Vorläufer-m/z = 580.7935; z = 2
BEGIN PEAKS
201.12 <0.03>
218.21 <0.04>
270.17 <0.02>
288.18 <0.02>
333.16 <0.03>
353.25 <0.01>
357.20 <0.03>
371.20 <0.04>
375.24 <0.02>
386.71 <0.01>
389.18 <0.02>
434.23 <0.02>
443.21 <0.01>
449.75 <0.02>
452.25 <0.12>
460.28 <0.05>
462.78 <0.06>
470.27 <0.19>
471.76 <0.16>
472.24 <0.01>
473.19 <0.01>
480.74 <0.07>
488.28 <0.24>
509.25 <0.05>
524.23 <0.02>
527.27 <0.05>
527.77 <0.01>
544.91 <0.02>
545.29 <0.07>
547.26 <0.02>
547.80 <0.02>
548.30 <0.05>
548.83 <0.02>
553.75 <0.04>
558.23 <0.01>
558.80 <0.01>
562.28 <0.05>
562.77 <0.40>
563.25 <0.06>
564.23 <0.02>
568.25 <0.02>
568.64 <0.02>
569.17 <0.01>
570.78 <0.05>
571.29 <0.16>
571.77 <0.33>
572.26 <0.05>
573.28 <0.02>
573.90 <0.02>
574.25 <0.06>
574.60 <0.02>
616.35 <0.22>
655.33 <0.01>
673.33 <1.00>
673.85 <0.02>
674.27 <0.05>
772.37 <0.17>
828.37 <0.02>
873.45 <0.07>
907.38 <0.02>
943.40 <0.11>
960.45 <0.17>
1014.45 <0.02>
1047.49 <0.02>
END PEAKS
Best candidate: LSSTVGPGEDAK - 99%
Mods: none
Elemental formula: C48H81N13O20
Precursor mass error: +0.3 ppm
Intensity explained: 64%
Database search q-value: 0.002
Observed mass: 1159.572 Da
Order taken from the database: P7-E9
Interpreted peaks: 673.33 y7 | 571.77 parent-H2O++ | 488.28 b5 | 616.35 y6 | 470.27 b5-H2O | 960.45 y10 | 772.37 y8 | 471.76 y10-H2O++ | 943.40 b10 | 873.45 y9 | 480.74 y10++ | 545.29 b6 | 460.28 a5 | 527.27 b6-H2O | 371.20 b4-H2O | 218.21 y2 | 333.16 y3 | 828.37 b9 | 270.17 b3-H2O | 524.23 y11++ | 1047.49 y11 | 1014.45 b11 | 288.18 b3

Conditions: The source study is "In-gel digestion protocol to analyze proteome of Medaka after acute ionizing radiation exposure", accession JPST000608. The sample was digested using trypsin. MS2 resolution: low (0.5 m/z tolerance).